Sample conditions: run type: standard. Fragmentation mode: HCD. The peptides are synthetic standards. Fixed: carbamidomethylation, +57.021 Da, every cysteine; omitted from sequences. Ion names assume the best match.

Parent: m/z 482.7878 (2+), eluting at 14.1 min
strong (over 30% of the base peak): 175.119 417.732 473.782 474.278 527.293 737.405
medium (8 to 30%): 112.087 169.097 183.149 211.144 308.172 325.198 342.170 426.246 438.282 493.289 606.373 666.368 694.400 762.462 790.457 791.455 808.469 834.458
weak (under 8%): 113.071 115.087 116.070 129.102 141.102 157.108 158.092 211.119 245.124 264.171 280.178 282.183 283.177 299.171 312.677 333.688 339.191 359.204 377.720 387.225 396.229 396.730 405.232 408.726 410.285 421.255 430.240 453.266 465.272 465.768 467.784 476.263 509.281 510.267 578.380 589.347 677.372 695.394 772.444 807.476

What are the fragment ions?
175.12 y1; 359.20 y3; 430.24 y4; 527.29 y5; 377.72 y7++; 426.25 y8++; 211.14 b2; 282.18 b3; 438.28 b4; 606.37 b6; 790.46 b8; 157.11 y1-H2O; 158.09 y1-NH3; 245.12 y2-NH3; 509.28 y5-H2O; 510.27 y5-NH3; 666.37 y6-NH3; 333.69 y6-NH3++; 737.41 y7-NH3; 834.46 y8-NH3; 417.73 y8-NH3++; 264.17 b3-H2O; 421.26 b4-NH3; 589.35 b6-NH3; 772.44 b8-H2O; 183.15 a2; 410.29 a4; 578.38 a6; 762.46 a8; 473.78 parent-H2O++; 474.28 parent-NH3++; 141.10 internal PA-CO; 169.10 internal PA; 325.20 internal PAR; 493.29 internal PARPA; 112.09 Imm-R-NH3

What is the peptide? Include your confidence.
- LPARPAPSR (0.99)